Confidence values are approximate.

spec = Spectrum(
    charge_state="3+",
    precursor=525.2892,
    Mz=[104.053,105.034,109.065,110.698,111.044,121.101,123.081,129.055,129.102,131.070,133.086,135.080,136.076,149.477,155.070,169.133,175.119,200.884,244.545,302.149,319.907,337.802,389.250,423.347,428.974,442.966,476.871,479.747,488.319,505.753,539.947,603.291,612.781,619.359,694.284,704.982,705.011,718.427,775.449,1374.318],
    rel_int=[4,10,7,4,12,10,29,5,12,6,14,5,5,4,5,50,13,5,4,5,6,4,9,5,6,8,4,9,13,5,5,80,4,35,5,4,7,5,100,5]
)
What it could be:
1. IREGM(ox)PVGVMVTLR: secure
Modifications: oxidation on M5
Error: -1.4 ppm
Explained intensity: 50%
Source protein: Large ribosomal subunit protein uL5 (rplE, P73308)
Protein positions: 80-93
Order not fixed by the main ion series: I1-M5, P6-V7, T12-L13
Fragment assignments: 175.119: y1+; 389.250: y3+; 488.319: y4+; 619.359: y5+; 718.427: y6+; 775.449: y7+; 603.291: b5+; 302.149: b5++; 104.053: imm. M

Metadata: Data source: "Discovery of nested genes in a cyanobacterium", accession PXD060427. This one is from Synechocystis sp. PCC 6803. Experimental condition: strain: PCC 6803 wild type; material: cells; genotype: wild type carrying rhamnose-inducible FLAG-tagged protein plasmid; medium: CD medium, high-density cultivation; time: 24 h after rhamnose induction; extract: anti-FLAG co-immunoprecipitation eluate. The sample was digested using trypsin. What were the spectra measured on? Q Exactive HF. Peaks come from MaxQuant's processed lists, in which most multiply charged fragments are given as 1+.